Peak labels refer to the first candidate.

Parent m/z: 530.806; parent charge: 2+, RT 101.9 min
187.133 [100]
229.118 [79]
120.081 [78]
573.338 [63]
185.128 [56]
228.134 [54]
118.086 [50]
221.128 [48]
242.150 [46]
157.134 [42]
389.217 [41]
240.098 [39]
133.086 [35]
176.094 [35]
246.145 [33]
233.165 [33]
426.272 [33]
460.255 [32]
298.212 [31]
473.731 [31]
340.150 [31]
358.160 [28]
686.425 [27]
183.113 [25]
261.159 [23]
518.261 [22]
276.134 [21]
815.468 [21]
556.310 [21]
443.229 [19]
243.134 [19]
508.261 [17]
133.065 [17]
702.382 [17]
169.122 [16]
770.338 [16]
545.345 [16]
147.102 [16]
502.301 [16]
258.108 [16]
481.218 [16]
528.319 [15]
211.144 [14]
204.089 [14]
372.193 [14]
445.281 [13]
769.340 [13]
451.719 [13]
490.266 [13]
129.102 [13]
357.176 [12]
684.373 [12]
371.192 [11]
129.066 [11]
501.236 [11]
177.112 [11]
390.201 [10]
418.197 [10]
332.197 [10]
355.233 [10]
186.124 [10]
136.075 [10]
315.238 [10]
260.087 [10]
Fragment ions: 118.086 y1, 246.145 y2, 185.128 b2, 298.212 b3, 426.272 b4, 573.338 b5, 686.425 b6, 815.468 b7, 228.134 y2-18, 229.118 y2-17, 357.176 y3-18, 358.160 y3-17, 556.310 b5-17, 157.134 a2, 545.345 a5, 355.233 internal LIQ, 371.192 internal LEQ, 372.193 internal FLE-18, 389.217 internal IQF, 390.201 internal FLE, 502.301 internal LIQF, 518.261 internal QFLE, 120.081 imm(F)
Match: ALIQFLEQV
Match confidence: 99%
Competing matches: none
Mods: none
Calculated mass: 1059.5964 Da
Matched intensity: 46%
Backbone bonds with an ion: 7 of 8
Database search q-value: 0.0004
From protein: Carboxypeptidase N catalytic chain (CPN1, P15169)
Residues: 330-338
Species: Homo sapiens
Measured neutral mass: 1059.597 Da

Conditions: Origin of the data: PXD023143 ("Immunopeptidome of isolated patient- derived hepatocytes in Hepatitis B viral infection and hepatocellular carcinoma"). The sample comes from Homo sapiens. Recorded for this sample: extract: HLA-I bound peptides (immunoprecipitation). Digestion protocol: none (no protease). Fragmentation by HCD; spectra measured on Orbitrap Fusion Lumos.